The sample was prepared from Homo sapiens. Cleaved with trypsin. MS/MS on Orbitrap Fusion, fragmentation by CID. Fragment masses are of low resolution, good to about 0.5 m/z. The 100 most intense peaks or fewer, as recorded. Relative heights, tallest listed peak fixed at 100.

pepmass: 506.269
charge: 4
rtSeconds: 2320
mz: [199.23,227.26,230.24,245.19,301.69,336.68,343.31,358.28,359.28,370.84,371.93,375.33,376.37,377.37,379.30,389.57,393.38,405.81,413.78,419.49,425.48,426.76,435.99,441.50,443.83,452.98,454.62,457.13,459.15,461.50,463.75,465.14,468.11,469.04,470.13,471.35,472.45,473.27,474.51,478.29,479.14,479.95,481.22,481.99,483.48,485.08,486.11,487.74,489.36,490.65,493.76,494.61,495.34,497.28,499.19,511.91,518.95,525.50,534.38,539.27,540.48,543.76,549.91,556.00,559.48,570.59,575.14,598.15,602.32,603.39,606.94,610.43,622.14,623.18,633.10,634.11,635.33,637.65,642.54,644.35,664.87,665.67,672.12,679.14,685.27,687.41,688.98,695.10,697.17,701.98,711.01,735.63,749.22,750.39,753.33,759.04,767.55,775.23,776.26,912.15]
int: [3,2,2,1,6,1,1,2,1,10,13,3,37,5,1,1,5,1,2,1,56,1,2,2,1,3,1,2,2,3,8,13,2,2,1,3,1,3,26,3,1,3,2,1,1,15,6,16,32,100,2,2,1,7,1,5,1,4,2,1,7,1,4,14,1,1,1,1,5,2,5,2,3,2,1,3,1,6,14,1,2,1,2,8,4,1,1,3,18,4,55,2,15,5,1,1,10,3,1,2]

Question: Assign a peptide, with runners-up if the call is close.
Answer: (tmt)-QM(ox)EDYHYAHLIK(tmt)
Certainty: 99%

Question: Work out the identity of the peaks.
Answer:
- 376.37: y1 +K(tmt)
- 489.36: y2 +I
- 602.32: y3 +L
- 487.74: y6(2+) +YAH
- 556.00: y7(2+) +H
- 425.48: y8(3+) +Y
- 463.75: y9(3+) +D
- 749.22: b4
- 606.94: b7(2+) +YHY
- 642.54: b8(2+) +A
- 711.01: b9(2+) +H
- 474.51: b9(3+)
- 767.55: b10(2+) +L
- 471.35: y2-H2O
- 377.37: y1+i
- 472.45: y2-H2O+i
- 603.39: y3+i
- 750.39: b4+i

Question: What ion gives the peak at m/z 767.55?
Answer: The signal at m/z 767.55 corresponds to b10(2+), namely the first 10 residues (QMEDYHYAHL), charge 2+.

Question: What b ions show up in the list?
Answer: b4, b7, b8, b9 and b10.